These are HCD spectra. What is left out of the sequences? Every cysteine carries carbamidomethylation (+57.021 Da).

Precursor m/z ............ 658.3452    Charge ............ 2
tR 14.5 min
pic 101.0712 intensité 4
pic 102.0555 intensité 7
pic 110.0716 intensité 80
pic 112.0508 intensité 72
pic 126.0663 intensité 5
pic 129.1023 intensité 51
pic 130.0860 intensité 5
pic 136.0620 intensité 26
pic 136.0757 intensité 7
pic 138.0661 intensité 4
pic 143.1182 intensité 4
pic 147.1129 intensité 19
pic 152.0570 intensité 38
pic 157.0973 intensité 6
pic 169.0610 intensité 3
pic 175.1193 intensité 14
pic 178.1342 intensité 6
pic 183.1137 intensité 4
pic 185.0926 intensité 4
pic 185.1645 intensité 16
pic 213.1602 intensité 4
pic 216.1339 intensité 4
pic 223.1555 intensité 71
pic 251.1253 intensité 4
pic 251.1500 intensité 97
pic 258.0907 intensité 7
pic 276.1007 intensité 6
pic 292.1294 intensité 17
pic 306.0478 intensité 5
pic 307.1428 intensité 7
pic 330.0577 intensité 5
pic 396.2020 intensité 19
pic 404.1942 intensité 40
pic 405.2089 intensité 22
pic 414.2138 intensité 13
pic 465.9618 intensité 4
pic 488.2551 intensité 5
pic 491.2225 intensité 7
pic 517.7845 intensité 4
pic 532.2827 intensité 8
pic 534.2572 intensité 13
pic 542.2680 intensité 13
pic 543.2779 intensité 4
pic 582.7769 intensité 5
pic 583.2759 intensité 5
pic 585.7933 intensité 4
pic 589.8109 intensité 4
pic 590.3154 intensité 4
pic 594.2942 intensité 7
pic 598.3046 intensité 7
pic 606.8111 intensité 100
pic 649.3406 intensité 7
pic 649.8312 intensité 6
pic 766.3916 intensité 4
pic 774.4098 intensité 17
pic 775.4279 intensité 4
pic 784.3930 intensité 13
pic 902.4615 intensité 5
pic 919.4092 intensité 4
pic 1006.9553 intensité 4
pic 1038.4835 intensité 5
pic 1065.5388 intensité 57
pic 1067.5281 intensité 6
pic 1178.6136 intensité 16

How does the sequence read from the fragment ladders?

The precursor has m/z 658.3452 and charge 2+, which gives a neutral mass of 1314.676 Da.

From a start of water plus a proton (19.018), the y ions read from the C-terminal end:
y1 147.1129: +128.0951 = K
y2 307.1428: +160.0299 = C(+57.02)
y3 404.1942: +97.0514 = P
y4 532.2827: +128.0885 = K
y6 774.4098: +242.1271 = tentatively E + L/I, or K + N, order unknown
y7 902.4615: +128.0517 = Q
y8 1065.5388: +163.0773 = Y
y9 1178.6136: +113.0748 = L/I
From the final y ion to the whole peptide (MH+): 137.07 = H

b ions: N-terminus first, starting mass one proton (1.007):
b2 251.1500: +250.1427 = tentatively H + L/I, order unknown
b3 414.2138: +163.0638 = Y
b4 542.2680: +128.0542 = Q
b6 784.3930: +242.1250 = tentatively E + L/I, or K + N, order unknown

Result: HLYQ<gap 242.1250>KPCK, incomplete where a mass is shown. Each L may be isoleucine.

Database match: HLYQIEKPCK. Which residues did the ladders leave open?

- IE: calculated 242.127, observed 242.1250
Calculated mass 1314.675 Da; observed 1314.676 Da.

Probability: 0.99
Peak annotations: {"y1": 147.1129, "y2": 307.1428, "y3": 404.1942, "y4": 532.2827, "y6": 774.4098, "y7": 902.4615, "y8": 1065.5388, "y9": 1178.6136, "y9^2": 589.8109, "b2": 251.1500, "b3": 414.2138, "b4": 542.2680, "b6": 784.3930, "y1-H2O": 129.1023, "y1-NH3": 130.0860, "b3-H2O": 396.2020, "b6-H2O": 766.3916, "a2": 223.1555, "precursor-H2O^2": 649.3406, "precursor-NH3^2": 649.8312, "int PC": 258.0907, "int YQ": 292.1294, "int LYQ": 405.2089, "imm(Q)": 101.0712, "imm(E)": 102.0555, "imm(H)": 110.0716, "imm(Y)": 136.0757, "y9^2 iso1": 590.3154}